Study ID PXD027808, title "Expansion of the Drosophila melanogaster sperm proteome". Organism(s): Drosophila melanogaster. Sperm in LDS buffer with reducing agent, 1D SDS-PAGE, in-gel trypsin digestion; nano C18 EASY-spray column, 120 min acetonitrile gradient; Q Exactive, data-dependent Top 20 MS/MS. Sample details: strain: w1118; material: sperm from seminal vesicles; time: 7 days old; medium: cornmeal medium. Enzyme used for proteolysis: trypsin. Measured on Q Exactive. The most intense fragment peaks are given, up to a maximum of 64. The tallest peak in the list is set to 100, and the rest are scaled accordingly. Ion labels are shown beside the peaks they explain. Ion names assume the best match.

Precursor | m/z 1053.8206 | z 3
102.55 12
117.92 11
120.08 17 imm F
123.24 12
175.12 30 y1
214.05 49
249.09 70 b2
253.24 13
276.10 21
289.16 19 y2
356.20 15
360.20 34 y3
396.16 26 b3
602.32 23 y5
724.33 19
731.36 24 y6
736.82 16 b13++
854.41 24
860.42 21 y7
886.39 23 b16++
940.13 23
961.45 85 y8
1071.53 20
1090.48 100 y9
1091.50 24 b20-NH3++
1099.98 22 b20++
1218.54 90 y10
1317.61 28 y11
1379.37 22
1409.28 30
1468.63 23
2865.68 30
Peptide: TM[+15.9949]FLDTQHPQGEAGLEAVQETEEELANR
Posterior probability: 99%
Theoretical neutral mass: 3158.4462 Da; Precursor mass error: -2.0 ppm; Explained intensity: 67%; Bond coverage: 14 of 27; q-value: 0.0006; From protein: Titin (sls, Q9I7U4); Position in protein: 2850-2877; Organism: Drosophila melanogaster; Neutral mass: 3158.440 Da; Order taken from the database: T1-M2, L4-A13, G14-E16, E24-L25